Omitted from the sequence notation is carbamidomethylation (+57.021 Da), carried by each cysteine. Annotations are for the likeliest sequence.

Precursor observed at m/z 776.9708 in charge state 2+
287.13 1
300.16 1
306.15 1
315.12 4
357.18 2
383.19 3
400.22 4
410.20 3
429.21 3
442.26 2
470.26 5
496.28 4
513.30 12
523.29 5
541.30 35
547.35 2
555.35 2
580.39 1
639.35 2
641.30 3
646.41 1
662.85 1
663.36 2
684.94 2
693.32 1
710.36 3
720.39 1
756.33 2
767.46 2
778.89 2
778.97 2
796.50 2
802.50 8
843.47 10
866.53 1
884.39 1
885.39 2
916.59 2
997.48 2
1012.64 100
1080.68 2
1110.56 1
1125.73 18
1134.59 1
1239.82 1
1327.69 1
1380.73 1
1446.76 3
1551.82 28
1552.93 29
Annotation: 410.20: b5-H2O, 513.30: a6, 523.29: b6-H2O, 541.30: b6, 547.35: y4, 646.41: y5, 802.50: y7, 1012.64: y9, 1125.73: y10, 1552.93: precursor
Ranking:
1. ADGALLPIGVVK[+86.0368]SVK (outside chance, 25%)
2. ADGALLPIGVVKSVK[+86.0368] (outside chance, 10%)
3. another sequence or form (favoured, 65%)
Localization is not certain.

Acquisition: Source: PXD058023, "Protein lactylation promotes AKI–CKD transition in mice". This one is from Mus musculus. Sample details: material: kidney. Digested with trypsin. Source instrument: timsTOF Pro. Where isotope peaks gave a fragment's charge, it was converted to its singly charged m/z.